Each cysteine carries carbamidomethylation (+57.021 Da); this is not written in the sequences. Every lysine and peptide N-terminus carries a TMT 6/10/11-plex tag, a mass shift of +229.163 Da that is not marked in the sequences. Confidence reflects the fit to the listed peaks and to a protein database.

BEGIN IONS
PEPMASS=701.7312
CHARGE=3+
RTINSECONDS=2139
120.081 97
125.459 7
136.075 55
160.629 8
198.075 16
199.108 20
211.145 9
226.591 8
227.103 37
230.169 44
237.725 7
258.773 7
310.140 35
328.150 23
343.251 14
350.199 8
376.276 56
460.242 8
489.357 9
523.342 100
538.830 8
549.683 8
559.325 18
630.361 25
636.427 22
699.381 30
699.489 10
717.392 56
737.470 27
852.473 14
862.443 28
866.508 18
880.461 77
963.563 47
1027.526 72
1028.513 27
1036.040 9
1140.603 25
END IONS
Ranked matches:
- SLEASYFLPETIFK	confident
Modified residues: only the fixed ones | Molecular formula: C95[13C]8H157N17[15N]2O27 | Calculated monoisotopic mass: 2102.1705 Da | Intensity explained: 85% | Bonds covered: 11 of 13 | Taxon: Gallus gallus
Assigned peaks:
- 376.276: y1
- 523.342: y2
- 636.427: y3
- 737.470: y4
- 866.508: y5
- 963.563: y6
- 538.830: y7++
- 559.325: b3
- 630.361: b4
- 717.392: b5
- 880.461: b6
- 1027.526: b7
- 1140.603: b8
- 699.381: b5-H2O
- 862.443: b6-H2O
- 199.108: internal-PE-CO
- 211.145: internal-LP
- 227.103: internal-PE
- 310.140: internal-PET-H2O
- 328.150: internal-PET
- 120.081: F immonium
- 136.075: Y immonium
- 230.169: intact tag

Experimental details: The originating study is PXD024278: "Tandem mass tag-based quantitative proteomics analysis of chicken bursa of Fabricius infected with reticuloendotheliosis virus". Source organism: Gallus gallus. Conditions of this sample: strain: specific-pathogen-free chicken; material: bursa of Fabricius; fraction: 8. Proteolysis was carried out with trypsin. MS instrument: Q Exactive Plus | fragmentation: HCD.